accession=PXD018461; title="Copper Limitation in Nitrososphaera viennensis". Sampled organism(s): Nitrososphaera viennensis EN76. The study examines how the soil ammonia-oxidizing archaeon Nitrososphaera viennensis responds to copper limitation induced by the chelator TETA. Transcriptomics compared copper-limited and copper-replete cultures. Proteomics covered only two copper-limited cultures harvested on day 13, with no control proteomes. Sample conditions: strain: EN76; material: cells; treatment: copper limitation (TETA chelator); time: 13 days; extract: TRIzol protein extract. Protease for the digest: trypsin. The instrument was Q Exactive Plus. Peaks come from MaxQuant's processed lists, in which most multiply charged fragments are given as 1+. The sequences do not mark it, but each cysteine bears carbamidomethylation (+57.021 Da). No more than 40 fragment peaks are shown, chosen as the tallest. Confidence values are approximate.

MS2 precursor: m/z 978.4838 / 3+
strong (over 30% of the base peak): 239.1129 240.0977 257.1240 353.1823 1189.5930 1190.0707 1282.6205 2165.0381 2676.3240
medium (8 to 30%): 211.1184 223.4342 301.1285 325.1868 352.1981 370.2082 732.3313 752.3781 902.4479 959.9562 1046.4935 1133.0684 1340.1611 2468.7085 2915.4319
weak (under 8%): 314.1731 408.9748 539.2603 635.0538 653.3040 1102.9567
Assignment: QQIWNVFVDMDRQKVNSIANENER
Conf.: 90%
Close rivals: none in contention
Modified residues: none; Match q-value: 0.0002; From protein: Blue (type 1) copper domain-containing protein (NVIE_024190, A0A060HJE2); Residues: 160-183; Taxon: Nitrososphaera viennensis; Neutral mass: 2932.430 Da; Stretches of unproven order: N5-V6, F7-V8, M10-V15, N16-I18, A19-R24
Fragment assignments: 732.3313 (y6+), 1046.4935 (y9+ +NSI), 902.4479 (y15++), 959.9562 (y16++ +D), 2165.0381 (y18+ +FV), 1189.5930 (y20++ +NV), 1282.6205 (y21++ +W), 257.1240 (b2+ +QQ), 370.2082 (b3+ +I), 239.1129 (b2-H2O+), 240.0977 (b2-NH3+), 352.1981 (b3-H2O+), 353.1823 (b3-NH3+), 539.2603 (b4-NH3+), 653.3040 (b5-NH3+), 752.3781 (b6-NH3+), 301.1285 (WN internal)